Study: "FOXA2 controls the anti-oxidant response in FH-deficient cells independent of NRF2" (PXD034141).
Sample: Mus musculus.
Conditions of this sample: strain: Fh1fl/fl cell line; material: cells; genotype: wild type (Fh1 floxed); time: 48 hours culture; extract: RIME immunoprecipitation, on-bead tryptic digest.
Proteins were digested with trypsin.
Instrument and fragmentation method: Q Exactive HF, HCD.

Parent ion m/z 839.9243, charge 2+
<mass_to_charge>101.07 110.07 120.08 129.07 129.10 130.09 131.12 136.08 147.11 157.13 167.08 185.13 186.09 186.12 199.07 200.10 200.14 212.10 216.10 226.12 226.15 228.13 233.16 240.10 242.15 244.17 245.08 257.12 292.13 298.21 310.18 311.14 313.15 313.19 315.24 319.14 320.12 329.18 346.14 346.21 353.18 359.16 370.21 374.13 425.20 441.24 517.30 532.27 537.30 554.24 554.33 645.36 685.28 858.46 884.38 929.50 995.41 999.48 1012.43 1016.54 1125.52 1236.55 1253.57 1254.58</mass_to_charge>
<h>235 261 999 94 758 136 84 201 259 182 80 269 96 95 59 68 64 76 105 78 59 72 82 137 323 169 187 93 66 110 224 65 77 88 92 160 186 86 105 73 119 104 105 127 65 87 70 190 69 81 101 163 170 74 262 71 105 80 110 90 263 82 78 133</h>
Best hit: LALQQLQAQMEDYK
Confidence: 99%
Modified residues: none; Formula: C73H119N19O24S; Share of listed intensity explained: 43%; Bonds covered: 11 of 13; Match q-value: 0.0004; Protein: Cingulin (Cgn, P59242); Organism: Mus musculus; Stretches of unproven order: L1-A2, A8-Q9
Peaks accounted for: 147.11 -> y1; 310.18 -> y2; 425.20 -> y3; 554.24 -> y4; 685.28 -> y5; 884.38 -> y7; 1012.43 -> y8; 1125.52 -> y9; 1253.57 -> y10; 185.13 -> b2; 298.21 -> b3; 554.33 -> b5; 129.10 -> y1-H2O; 130.09 -> y1-NH3; 995.41 -> y8-NH3; 1236.55 -> y10-NH3; 537.30 -> b5-NH3; 157.13 -> a2; 313.19 -> int. ALQ; 370.21 -> int. LQQ; 441.24 -> int. ALQQ; 101.07 -> imm. Q; 136.08 -> imm. Y